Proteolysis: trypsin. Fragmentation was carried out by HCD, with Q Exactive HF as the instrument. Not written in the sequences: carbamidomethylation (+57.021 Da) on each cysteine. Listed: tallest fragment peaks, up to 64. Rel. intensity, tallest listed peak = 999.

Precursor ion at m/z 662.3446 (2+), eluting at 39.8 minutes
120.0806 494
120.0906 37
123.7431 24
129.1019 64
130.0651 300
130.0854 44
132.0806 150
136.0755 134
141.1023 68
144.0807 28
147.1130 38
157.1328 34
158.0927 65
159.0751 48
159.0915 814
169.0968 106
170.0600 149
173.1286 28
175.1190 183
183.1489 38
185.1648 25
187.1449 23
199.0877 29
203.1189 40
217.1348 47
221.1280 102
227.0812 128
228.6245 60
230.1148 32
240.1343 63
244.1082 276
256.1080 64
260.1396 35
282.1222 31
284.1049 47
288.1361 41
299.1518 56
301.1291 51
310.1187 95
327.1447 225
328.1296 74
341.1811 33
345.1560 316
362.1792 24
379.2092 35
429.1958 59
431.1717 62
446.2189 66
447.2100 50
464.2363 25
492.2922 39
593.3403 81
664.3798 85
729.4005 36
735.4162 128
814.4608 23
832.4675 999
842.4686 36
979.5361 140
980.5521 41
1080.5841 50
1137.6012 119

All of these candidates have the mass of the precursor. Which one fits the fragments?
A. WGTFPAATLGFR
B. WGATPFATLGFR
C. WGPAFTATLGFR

A.

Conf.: 99%
Annotated peaks: {"175.1190": "y1", "379.2092": "y3", "492.2922": "y4", "593.3403": "y5", "664.3798": "y6", "735.4162": "y7", "832.4675": "y8", "979.5361": "y9", "1080.5841": "y10", "1137.6012": "y11", "244.1082": "b2", "345.1560": "b3", "158.0927": "y1-NH3", "362.1792": "y3-NH3", "814.4608": "y8-H2O", "327.1447": "b3-H2O", "141.1023": "int PA-CO", "159.0751": "int GT", "169.0968": "int PA", "240.1343": "int PAA", "341.1811": "int PAAT", "120.0806": "imm(F)", "159.0915": "imm(W)"}